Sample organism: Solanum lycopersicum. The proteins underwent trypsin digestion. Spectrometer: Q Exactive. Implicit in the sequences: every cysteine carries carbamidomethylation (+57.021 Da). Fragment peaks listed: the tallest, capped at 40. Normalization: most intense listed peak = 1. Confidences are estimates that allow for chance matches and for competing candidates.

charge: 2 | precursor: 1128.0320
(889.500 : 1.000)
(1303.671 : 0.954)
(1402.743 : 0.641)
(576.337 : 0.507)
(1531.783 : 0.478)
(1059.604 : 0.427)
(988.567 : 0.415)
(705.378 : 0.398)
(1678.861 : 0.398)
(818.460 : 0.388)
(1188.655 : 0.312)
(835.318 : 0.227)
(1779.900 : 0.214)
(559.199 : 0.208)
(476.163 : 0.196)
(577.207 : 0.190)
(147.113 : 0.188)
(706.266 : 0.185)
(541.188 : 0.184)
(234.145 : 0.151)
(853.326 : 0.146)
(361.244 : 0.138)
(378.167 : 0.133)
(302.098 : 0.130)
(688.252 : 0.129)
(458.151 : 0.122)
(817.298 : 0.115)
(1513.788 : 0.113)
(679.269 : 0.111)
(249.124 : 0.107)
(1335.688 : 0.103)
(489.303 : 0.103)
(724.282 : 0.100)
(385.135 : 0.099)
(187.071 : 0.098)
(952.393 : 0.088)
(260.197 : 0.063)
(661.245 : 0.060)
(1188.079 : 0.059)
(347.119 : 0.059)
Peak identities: 147.113 [y1 +K], 260.197 [y2 +I], 361.244 [y3 +T], 489.303 [y4 +Q], 576.337 [y5 +S], 705.378 [y6 +E], 818.460 [y7 +L], 889.500 [y8 +A], 988.567 [y9 +V], 1059.604 [y10 +A], 1188.655 [y11 +E], 1303.671 [y12 +D], 1402.743 [y13 +V], 1531.783 [y14 +E], 1678.861 [y15 +F], 1779.900 [y16 +T], 347.119 [b4], 476.163 [b5 +E], 577.207 [b6 +T], 724.282 [b7 +F], 853.326 [b8 +E], 952.393 [b9 +V], 1513.788 [y14-18], 458.151 [b5-18], 559.199 [b6-18], 706.266 [b7-18], 835.318 [b8-18], 187.071 [int GE], 249.124 [int TF], 302.098 [int DGE], 378.167 [int ETF]
Interpretation: SSDGETFEVDEAVALESQTIK
Assignment confidence: near certain
Modifications: none | Molecular formula: C95H151N23O40 | Monoisotopic mass: 2254.0489 Da | Intensity explained: 90% | Cleavages seen: 17 of 20 | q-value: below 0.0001 | From protein: SKP1-like protein (LOC101243954, A0A3Q7IWT8) | Species: Solanum lycopersicum | Neutral mass: 2254.049 Da | Order taken from the database: S1-G4